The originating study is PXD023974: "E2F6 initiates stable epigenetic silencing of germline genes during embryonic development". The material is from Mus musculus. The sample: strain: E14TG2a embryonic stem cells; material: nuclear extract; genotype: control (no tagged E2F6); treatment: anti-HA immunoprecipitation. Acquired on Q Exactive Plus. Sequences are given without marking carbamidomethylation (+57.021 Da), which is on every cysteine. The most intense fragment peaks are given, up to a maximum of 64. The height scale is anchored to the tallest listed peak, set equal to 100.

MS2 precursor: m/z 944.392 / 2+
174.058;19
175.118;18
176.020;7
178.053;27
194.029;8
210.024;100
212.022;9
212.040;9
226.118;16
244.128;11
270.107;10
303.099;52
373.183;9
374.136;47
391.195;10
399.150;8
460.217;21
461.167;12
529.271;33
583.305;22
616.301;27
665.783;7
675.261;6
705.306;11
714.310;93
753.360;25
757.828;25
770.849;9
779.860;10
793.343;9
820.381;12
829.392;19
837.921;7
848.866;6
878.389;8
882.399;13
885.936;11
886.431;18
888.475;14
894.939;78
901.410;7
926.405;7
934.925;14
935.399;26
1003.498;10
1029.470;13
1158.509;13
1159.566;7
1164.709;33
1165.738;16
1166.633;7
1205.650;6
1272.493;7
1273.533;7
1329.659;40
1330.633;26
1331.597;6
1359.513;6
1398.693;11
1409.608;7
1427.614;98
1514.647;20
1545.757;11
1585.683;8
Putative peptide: (ac)-MEASPGDEFEHSPQER
Confidence: firm, 99%
Chemical formula: C78H114N22O31S | Monoisotopic mass: 1886.7741 Da | Backbone bonds with an ion: 13 of 15 | Protein match: Zinc finger protein 48 (Znf48, Q3US17) | Species: Mus musculus | Order taken from the database: P13-E15
What each peak is: 175.118: y1+ | 529.271: y4+ | 616.301: y5+ | 753.360: y6+ | 882.399: y7+ | 1029.470: y8+ | 1158.509: y9+ | 1273.533: y10+ | 665.783: y11++ | 1427.614: y12+ | 714.310: y12++ | 1514.647: y13+ | 757.828: y13++ | 1585.683: y14+ | 793.343: y14++ | 174.058: b1+ | 303.099: b2+ | 374.136: b3+ | 461.167: b4+ | 1359.513: b12+ | 1409.608: y12-H2O+ | 705.306: y12-H2O++ | 848.866: y15-H2O++ | 226.118: internal PQ | 270.107: internal PGD | 399.150: internal PGDE | 675.261: internal PGDEFE